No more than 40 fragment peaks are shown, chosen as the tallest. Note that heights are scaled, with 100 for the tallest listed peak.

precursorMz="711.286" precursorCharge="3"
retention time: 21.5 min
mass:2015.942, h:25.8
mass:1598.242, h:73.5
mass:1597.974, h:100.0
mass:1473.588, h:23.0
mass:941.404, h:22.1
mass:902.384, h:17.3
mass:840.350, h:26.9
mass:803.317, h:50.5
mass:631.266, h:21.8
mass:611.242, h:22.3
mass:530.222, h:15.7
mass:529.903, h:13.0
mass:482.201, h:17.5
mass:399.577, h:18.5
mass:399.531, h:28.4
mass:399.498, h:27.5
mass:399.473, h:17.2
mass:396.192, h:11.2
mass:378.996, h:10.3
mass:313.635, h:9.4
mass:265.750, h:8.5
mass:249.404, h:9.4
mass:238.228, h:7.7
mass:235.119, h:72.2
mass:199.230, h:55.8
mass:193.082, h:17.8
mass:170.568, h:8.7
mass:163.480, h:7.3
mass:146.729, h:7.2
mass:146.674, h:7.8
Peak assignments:
193.082 → y2
530.222 → y5
631.266 → y6
803.317 → y8
902.384 → y9
235.119 → b2
840.350 → b8
941.404 → b9
Possible sequences:
* HPTDSTSNTEC(cam)VGDTHAESS	90%
Modified residues: carbamidomethylation on C11; Share of listed intensity explained: 32%; Observed mass: 2130.836 Da; Order taken from the database: H1-P2, T3-N8, E10-C11, G13-D14, H16-E18

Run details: The sample was prepared from Schistosoma mansoni. Recorded for this sample: material: esophageal fragment of adult worm; time: adult, 45 days after mouse infection. The protein sample was treated with trypsin for digestion. The data come from Q Exactive HF.